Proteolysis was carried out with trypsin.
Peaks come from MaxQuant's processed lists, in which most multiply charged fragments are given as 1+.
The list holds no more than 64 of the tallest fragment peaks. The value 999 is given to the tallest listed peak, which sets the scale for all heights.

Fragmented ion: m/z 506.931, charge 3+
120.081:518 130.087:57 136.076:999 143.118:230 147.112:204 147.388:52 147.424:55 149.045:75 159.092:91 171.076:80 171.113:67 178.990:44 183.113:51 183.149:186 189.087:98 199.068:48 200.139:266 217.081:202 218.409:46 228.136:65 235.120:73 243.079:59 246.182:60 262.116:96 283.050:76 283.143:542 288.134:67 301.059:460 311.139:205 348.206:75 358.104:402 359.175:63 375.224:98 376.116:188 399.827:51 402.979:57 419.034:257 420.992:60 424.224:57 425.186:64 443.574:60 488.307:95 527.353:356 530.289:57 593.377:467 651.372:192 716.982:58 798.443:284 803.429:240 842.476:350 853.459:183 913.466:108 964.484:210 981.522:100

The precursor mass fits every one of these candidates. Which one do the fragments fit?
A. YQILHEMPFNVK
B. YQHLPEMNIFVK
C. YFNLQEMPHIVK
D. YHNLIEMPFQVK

Answer C: YFNLQEMPHIVK. Series b and y, matched ions: 2 for A, 2 for B, 7 for C and 2 for D.

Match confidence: firm, 99%
What each peak is: 120.08 imm. F, 130.09 y1-NH3, 136.08 imm. Y, 147.11 y1, 246.18 y2, 283.14 a2, 311.14 b2, 348.21 internal PHI, 425.19 b3, 593.38 y5, 853.46 y7, 964.48 y8-NH3, 981.52 y8